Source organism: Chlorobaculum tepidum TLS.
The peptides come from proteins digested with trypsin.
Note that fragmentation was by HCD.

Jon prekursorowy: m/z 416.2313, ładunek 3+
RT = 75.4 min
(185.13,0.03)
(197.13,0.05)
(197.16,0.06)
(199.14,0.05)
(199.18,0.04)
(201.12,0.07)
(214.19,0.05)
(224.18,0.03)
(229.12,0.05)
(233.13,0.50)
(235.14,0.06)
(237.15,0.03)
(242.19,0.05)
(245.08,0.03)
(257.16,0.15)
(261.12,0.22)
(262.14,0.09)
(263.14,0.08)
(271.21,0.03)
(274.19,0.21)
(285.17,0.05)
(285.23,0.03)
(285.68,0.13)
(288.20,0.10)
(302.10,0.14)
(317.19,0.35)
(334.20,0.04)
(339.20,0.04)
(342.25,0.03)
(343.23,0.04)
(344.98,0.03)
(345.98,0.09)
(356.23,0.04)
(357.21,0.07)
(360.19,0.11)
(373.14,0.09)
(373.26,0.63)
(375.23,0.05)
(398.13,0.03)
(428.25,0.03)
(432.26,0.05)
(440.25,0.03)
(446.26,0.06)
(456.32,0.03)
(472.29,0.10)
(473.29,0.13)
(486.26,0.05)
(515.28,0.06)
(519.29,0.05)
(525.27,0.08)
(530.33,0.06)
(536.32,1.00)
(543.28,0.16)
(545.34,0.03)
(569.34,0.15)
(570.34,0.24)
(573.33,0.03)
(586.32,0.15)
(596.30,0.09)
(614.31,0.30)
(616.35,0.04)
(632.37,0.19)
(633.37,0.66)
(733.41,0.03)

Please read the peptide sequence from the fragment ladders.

The precursor, m/z 416.2313 with charge state 3+, has neutral mass 1245.672 Da.

y series, read from the C-terminus, starting from water plus a proton (19.018):
y2 274.19: +255.17 = a gap consistent with R + V
y3 373.26: +99.07 = V
y4 536.32: +163.06 = Y
y5 633.37: +97.05 = P
The gap from the last y ion to the whole peptide (MH+) is 613.31, which corresponds to an unassigned stretch

Starting from a proton (1.007), the b series reads from the N-terminus:
b2 242.19: +241.18 = a gap consistent with K + L/I
b3 357.21: +115.02 = D
b4 486.26: +129.05 = E
b5 543.28: +57.02 = G
b6 614.31: +71.03 = A

Together the steps give <241.18>DEGAPYV<255.17>, with each open stretch written as its mass.

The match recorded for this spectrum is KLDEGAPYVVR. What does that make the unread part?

241.18: KL, 241.179 by calculation
255.17: VR, 255.170 by calculation
Whole peptide: calculated 1245.672 Da, measured 1245.672.

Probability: 99%
Assignments: 274.19: y2, 373.26: y3, 536.32: y4, 633.37: y5, 317.19: y5^2, 242.19: b2, 357.21: b3, 486.26: b4, 543.28: b5, 614.31: b6, 257.16: y2-NH3, 356.23: y3-NH3, 519.29: y4-NH3, 616.35: y5-NH3, 224.18: b2-H2O, 339.20: b3-H2O, 525.27: b5-H2O, 263.14: b5-H2O^2, 596.30: b6-H2O, 214.19: a2, 515.28: a5, 586.32: a6, 199.14: int VV, 201.12: int LD-CO, 229.12: int LD, 233.13: int PY-CO, 245.08: int DE, 261.12: int PY, 302.10: int DEG, 360.19: int PYV, 373.14: int DEGA